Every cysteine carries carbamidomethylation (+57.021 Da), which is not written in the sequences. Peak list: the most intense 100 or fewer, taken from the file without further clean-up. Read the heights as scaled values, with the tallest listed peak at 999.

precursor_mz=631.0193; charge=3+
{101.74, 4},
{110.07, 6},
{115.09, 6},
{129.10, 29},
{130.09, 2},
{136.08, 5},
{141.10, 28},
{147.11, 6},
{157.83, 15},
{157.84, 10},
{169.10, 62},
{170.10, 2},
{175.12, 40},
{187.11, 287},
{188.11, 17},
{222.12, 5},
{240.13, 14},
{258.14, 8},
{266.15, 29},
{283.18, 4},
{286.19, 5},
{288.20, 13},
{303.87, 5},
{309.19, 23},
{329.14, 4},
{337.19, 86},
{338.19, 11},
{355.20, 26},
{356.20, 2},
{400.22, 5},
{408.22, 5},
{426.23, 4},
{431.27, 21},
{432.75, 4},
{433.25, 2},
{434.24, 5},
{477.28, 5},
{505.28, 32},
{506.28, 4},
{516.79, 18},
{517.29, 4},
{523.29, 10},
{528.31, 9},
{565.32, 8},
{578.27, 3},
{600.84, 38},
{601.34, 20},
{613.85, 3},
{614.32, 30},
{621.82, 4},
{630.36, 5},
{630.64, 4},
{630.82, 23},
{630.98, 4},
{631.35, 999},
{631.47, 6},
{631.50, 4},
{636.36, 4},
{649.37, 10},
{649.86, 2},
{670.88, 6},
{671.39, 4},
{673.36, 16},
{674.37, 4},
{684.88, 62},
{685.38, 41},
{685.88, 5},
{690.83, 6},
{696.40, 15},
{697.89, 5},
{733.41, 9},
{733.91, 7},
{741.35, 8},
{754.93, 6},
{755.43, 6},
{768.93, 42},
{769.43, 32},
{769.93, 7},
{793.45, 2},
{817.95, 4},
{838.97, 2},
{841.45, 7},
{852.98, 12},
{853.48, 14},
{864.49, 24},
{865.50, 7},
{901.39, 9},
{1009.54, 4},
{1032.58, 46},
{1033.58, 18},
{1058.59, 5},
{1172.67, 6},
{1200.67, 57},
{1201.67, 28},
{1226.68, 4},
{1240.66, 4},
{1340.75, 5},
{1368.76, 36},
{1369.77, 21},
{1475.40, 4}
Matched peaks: 187.11: y2 +PA; 355.20: y4 +PA; 426.23: y5 +A; 523.29: y6 +P; 258.14: b2 +KE; 400.22: b4 +AA; 528.31: b5 +K; 696.40: b7 +PA; 793.45: b8 +P; 864.49: b9 +A; 432.75: b9^2; 1032.58: b11 +PA; 516.79: b11^2; 565.32: b12^2 +P; 1200.67: b13 +A; 600.84: b13^2; 649.37: b14^2 +P; 1368.76: b15 +A; 684.88: b15^2; 733.41: b16^2 +P; 768.93: b17^2 +A; 852.98: b19^2 +PA; 169.10: y2-18; 337.19: y4-18; 240.13: b2-18; 1172.67: a13; 266.15: int. PAP; 434.24: int. PAPAP; 505.28: int. PAPAPA; 170.10: y2-18 13C; 188.11: y2 13C; 338.19: y4-18 13C; 356.20: y4 13C; 433.25: b9^2 13C; 506.28: int. PAPAPA 13C; 517.29: b11^2 13C; 601.34: b13^2 13C; 649.86: b14^2 13C; 685.38: b15^2 13C; 685.88: b15^2 13C2; 733.91: b16^2 13C; 769.43: b17^2 13C; 769.93: b17^2 13C2; 853.48: b19^2 13C; 865.50: b9 13C; 1033.58: b11 13C; 1201.67: b13 13C; 1369.77: b15 13C
Top candidate: KEAAKPAPAPAPAPAPAPAPA
Assignment confidence: secure, 99%
Chemical formula: C87H139N23O24 | Monoisotopic mass: 1890.0363 Da | Mass error: -0.1 ppm | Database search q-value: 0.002 | Protein: Myosin light chain 4 (MYL4, P12829) | Termini: one end was not made by the enzyme | Residues whose order the peaks leave open: K1-E2, P6-A7, P10-A11, P18-A19, P20-A21

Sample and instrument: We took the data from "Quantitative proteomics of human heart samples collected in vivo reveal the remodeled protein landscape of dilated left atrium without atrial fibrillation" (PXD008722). In terms of species, the sample is from Homo sapiens. Protease: trypsin. Spectra from Q Exactive, fragmentation method HCD.